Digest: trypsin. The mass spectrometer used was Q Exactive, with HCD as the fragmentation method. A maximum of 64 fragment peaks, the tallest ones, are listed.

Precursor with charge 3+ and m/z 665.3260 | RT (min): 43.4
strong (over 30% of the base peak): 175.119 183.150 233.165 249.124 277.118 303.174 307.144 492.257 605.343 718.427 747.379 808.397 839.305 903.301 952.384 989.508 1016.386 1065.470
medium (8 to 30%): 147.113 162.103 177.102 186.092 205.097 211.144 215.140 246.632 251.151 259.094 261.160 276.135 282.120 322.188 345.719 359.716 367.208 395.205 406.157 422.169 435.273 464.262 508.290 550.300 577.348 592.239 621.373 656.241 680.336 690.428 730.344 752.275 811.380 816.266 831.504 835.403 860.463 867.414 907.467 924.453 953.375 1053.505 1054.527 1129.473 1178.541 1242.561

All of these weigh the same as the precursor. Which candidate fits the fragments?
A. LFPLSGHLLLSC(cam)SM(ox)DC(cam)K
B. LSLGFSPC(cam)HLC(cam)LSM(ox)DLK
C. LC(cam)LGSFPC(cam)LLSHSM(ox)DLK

A
Totals of matched b and y ions: 11 for A, 1 for B and 1 for C.

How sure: firm, 99%
Annotated peaks: 147.113 y1; 233.165 a2; 261.160 b2; 282.120 SGH internal; 307.144 y2; 395.205 LSGH internal; 422.169 y3; 492.257 PLSGH internal; 592.239 y5-CH4SO; 605.343 PLSGHL internal; 656.241 y5; 752.275 y6-CH4SO; 816.266 y6; 835.403 b15-H2O++; 839.305 y7-CH4SO; 867.414 y15++; 903.301 y7; 952.384 y8-CH4SO; 1016.386 y8; 1065.470 y9-CH4SO; 1129.473 y9; 1242.561 y10